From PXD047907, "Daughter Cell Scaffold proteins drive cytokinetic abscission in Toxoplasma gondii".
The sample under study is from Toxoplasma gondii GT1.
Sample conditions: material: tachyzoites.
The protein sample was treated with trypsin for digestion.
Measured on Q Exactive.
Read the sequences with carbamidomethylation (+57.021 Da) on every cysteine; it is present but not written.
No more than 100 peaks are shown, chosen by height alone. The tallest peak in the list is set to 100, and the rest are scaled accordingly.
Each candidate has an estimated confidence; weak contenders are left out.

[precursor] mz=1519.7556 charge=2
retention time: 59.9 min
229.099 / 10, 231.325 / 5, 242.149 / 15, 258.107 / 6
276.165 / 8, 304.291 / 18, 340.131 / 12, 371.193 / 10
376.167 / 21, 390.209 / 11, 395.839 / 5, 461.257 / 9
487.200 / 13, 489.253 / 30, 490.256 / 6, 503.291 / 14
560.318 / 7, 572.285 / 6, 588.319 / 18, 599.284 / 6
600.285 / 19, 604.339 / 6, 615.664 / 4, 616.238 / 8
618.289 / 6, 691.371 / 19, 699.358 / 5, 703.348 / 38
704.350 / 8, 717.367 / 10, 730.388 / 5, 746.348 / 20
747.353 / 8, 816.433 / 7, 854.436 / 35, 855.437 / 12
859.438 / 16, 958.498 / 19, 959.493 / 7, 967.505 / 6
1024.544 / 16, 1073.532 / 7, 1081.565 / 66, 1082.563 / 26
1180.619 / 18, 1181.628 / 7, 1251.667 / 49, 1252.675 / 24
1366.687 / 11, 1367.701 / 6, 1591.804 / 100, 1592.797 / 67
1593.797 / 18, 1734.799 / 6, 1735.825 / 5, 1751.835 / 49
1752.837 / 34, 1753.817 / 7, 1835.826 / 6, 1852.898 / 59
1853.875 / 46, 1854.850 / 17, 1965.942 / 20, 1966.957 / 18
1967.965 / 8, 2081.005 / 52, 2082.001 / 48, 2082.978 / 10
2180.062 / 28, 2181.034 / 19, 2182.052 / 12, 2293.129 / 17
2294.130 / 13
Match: LQEPMFLVDITCPQDAVGGIYSTLNTR
Match confidence: 0.99
Calculated mass: 3037.4889 Da
Intensity explained: 81%
Backbone bonds with an ion: 22 of 26
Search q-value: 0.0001
Source protein: Putative translation elongation factor 2 family protein (TGGT1_205470, A0A125YJ59)
Protein positions: 714-740
Precursor neutral mass: 3037.497 Da
Ion assignments:
int(PM)	229.10
b2	242.15
int(QE)	258.11
y2	276.17
b3	371.19
int(PMF)	376.17
y3	390.21
int(PMFL)	489.25
int(PMFL) 13C	490.26
y4	503.29
int(PMFLV)	588.32
b5	599.28
y5	604.34
y6	691.37
int(PMFLVD)	703.35
int(PMFLVD) 13C	704.35
b6	746.35
b6 13C	747.35
y7	854.44
y7 13C	855.44
b7	859.44
b8	958.50
y8	967.51
y9	1024.54
b9	1073.53
y10	1081.57
y10 13C	1082.56
y11	1180.62
y11 13C	1181.63
y12	1251.67
y12 13C	1252.68
y13	1366.69
y13 13C	1367.70
y15	1591.80
y15 13C	1592.80
y15 13C2	1593.80
y16-NH3	1734.80
y16	1751.84
y16 13C	1752.84
y17-NH3	1835.83
y17	1852.90
y18	1965.94
y18 13C	1966.96
y18 13C2	1967.97
y19	2081.01
y19 13C	2082.00
y20	2180.06
y21	2293.13
y21 13C	2294.13